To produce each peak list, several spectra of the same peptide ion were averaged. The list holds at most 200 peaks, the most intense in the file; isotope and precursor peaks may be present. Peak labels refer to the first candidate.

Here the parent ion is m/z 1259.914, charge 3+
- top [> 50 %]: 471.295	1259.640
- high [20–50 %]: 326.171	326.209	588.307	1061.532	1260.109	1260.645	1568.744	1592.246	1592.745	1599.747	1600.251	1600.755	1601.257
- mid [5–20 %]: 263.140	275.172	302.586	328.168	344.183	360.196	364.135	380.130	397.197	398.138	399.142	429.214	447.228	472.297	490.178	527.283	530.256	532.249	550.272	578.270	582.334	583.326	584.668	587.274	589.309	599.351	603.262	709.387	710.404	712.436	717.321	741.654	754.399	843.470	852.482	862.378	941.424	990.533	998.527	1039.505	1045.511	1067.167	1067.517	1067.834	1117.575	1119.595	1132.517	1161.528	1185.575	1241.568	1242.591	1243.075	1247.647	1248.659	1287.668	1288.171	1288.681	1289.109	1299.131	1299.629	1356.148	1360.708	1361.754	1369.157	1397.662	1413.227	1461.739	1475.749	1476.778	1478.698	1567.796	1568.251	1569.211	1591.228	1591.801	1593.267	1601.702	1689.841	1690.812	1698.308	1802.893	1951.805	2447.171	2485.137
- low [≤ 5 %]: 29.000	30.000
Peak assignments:
471.295: y5
1475.749: y13
599.351: y6
990.533: y9
328.168: int(VPM)
275.172: y3
1243.075: y23 2+
1360.708: y12
582.334: y6-NH3
1185.575: y22 2+
472.297: y5 M+1
398.138: b3
1247.647: y11
712.436: y7
1248.659: y11 M+1
1690.812: y31 2+
1119.595: y10
1689.841: y15
1478.698: y27 2+
843.470: y8
1356.148: y25 2+
2485.137: y23
587.274: int(PMMNI)
530.256: b5-CH4SO
380.130: b3-H2O
399.142: b3 M+1
Best hit: YSM(ox)PVPMMNIIN(deam)GGEHADNN(deam)VDIQEFMIQPVGAK
Probability: 0.65
Competing matches: YSM(ox)PVPMMNIIN(deam)GGEHADN(deam)NVDIQEFMIQPVGAK (confidence 0.25)
Species: Escherichia coli

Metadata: The sample under study is from Escherichia coli. Fragment ions were generated by HCD.